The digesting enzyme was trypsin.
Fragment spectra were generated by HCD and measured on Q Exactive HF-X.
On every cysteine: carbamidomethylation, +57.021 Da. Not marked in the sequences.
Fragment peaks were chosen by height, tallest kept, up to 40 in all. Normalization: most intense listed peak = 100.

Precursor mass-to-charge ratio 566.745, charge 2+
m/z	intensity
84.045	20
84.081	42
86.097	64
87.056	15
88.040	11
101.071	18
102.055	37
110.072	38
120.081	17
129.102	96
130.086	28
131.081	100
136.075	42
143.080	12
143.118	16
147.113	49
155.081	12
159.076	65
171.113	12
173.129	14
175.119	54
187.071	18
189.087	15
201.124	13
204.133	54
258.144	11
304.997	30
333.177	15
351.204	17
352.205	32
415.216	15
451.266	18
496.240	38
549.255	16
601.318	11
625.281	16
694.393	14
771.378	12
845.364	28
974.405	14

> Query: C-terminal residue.
Lysine (K)

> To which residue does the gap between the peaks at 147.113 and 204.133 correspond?
The spacing of 57.020 matches glycine (G), whose residue mass is 57.021.

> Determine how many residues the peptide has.
Length: 10 residues.

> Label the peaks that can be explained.
147.113 -> y1 +K | 204.133 -> y2 +G | 333.177 -> y3 +E | 496.240 -> y4 +Y | 625.281 -> y5 +E | 845.364 -> y7 +GY | 974.405 -> y8 +E | 159.076 -> b2 +SA | 129.102 -> y1-H2O | 130.086 -> y1-NH3 | 131.081 -> a2 | 84.045 -> immonium E-H2O | 84.081 -> immonium K-NH3 | 102.055 -> immonium E | 136.075 -> immonium Y

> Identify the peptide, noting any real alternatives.
SAEGYEYEGK (prob. 99%)

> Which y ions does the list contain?
y1, y2, y3, y4, y5, y7 and y8.

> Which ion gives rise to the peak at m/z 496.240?
m/z 496.240 is due to y4, that is, the last 4 residues (YEGK), charge 1+.